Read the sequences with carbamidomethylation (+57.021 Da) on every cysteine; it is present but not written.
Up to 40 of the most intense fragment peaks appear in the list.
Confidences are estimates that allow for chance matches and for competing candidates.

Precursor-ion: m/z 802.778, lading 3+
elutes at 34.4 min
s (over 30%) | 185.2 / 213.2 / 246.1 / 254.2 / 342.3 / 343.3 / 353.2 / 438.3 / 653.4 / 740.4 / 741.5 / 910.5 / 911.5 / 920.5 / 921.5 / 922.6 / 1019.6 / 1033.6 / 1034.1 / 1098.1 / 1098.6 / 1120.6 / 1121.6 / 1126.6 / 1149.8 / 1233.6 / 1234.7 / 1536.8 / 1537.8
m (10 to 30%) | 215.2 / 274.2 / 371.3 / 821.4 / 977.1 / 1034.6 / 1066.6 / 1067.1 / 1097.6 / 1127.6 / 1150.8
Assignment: LVELSTVKPSLLSEGISSQYQK (0.90)
Modified residues: none
Molecular formula: C107H180N26O36
Cleavages seen: 9 of 21
From protein: F420-dependent oxidoreductase, putative (Nmar_0667, A9A3D4)
Location: 48-69
Order not fixed by the main ion series: L1-V2, L4-K8, P9-L12, S13-E14, G15-I16, S18-Q19, Q21-K22
Marked peaks: y6 740.4; a2 185.2; y8 910.5; b3 342.3; b2 213.2; y10 1126.6; y8 isotope 911.5; y6 isotope 741.5; y5 653.4; y3 438.3; y14 isotope 1537.8; y14 1536.8; b20²⁺ 1066.6; y10 isotope 1127.6; y20²⁺ 1097.6

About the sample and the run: The sample originates from Nitrosopumilus maritimus SCM1. Proteolysis: trypsin. Tandem mass spectra were obtained on Orbitrap Fusion. The fragment scans are low resolution (about ±0.5 m/z).